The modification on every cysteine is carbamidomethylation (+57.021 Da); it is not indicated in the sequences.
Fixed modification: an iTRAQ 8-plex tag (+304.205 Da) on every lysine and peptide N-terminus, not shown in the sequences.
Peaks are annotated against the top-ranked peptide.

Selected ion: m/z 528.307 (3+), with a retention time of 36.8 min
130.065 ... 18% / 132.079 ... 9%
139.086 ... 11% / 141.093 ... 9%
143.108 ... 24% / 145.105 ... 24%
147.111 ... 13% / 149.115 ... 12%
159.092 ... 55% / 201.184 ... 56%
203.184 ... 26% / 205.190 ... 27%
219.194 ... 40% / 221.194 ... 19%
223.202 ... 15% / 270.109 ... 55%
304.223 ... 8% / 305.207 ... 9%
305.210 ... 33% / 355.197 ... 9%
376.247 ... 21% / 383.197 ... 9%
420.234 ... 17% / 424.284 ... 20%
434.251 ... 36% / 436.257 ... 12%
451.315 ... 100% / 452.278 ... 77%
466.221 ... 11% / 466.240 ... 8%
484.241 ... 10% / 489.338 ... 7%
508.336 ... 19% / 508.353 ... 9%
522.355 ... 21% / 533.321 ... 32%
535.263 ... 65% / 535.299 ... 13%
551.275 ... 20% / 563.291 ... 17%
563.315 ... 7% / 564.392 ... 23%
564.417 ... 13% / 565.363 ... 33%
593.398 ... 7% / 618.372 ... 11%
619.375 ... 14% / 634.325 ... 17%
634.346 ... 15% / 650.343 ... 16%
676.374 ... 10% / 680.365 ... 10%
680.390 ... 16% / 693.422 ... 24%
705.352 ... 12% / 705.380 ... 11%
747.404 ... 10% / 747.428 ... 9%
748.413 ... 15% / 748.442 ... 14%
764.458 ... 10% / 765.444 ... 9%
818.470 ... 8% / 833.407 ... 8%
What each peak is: y1 +K = 451.315, y2 +L = 564.392, b1 +D = 420.234, b2 +D = 535.263, b3 +V = 634.325, b4 +A = 705.380, b5 +Q = 833.407, imm(W) = 159.092, cleaved tag = 305.210
Top hit: DDVAQWLK 0.99
Theoretical neutral mass: 1581.8976 Da
Explained intensity: 25%
Cleavages seen: 7 of 7
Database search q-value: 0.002
Taxon: Felis catus
Residues the ladder does not order: none

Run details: Sample: Felis catus. Sample conditions: time: 7 days post-infection. The peptides result from digestion with trypsin. For these measurements the instrument was TripleTOF 5600.